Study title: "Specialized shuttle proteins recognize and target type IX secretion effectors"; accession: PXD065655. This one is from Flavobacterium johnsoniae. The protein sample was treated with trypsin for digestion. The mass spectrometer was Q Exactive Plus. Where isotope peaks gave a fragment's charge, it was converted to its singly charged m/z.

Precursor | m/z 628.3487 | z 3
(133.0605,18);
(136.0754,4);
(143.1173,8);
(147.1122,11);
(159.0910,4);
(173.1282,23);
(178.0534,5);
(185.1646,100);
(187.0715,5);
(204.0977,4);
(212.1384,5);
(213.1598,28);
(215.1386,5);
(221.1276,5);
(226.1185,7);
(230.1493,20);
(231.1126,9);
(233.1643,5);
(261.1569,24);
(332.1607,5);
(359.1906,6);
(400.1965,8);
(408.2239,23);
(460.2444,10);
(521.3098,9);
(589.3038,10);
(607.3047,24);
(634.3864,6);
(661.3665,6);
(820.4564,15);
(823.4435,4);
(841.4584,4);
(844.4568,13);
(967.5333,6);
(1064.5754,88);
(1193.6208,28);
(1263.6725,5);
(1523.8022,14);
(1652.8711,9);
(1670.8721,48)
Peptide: VIFTTKEPFGELIFNK
Confidence: secure, 99%
Runners-up: none
Mass error: +0.1 ppm
Explained intensity: 71%
Bonds covered: 12 of 15
Protein match: Protein involved in gliding motility SprA (SAMN05444388_101261, A0A1M5G5I4)
Measured neutral mass: 1882.024 Da
What each peak is: {"y1": 147.11, "a2": 185.16, "int(GE)": 187.07, "int(TK-H2O)": 212.14, "b2": 213.16, "int(TK)": 230.15, "y2": 261.16, "int(TKE)": 359.19, "y3": 408.22, "y4": 521.31, "y5": 634.39, "y11^2": 661.37, "y7": 820.46, "y8": 967.53, "y9": 1064.58, "y10": 1193.62, "y13": 1523.80, "y14-H2O": 1652.87, "y14": 1670.87}